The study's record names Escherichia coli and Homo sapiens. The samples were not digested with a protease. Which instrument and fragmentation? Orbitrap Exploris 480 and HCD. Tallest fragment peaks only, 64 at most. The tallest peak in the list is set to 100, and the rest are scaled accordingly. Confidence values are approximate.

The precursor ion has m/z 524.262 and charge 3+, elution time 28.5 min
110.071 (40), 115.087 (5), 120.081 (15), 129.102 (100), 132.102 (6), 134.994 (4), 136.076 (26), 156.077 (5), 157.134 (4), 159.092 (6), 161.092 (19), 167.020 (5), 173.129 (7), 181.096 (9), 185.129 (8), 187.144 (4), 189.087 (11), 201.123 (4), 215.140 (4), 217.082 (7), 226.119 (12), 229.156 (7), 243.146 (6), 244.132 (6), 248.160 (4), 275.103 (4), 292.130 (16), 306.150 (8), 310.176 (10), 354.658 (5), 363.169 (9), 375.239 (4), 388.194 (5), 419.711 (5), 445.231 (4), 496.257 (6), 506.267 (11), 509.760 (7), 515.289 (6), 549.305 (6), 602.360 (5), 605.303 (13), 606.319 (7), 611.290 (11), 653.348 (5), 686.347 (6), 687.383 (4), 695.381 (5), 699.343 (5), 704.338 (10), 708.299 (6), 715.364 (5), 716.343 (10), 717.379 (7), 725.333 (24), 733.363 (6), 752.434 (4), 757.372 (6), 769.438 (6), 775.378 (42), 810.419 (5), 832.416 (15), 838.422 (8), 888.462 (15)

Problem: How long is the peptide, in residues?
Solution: Number of residues: 13.

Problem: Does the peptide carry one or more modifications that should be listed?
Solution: Negative.

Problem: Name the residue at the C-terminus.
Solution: Threonine [T].

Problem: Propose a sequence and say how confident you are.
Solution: PRNQDNLQGWNKT
Assignment confidence: 99%
Alternative assignments: n/a

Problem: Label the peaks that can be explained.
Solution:
  159.092 Imm-W
  248.160 y2
  306.150 b5^2
  354.658 b6-NH3^2
  363.169 b6^2
  419.711 b7^2
  496.257 b4
  605.303 y5
  611.290 b5
  708.299 b6-NH3
  716.343 y6-NH3
  725.333 b6
  733.363 y6
  810.419 a7
  838.422 b7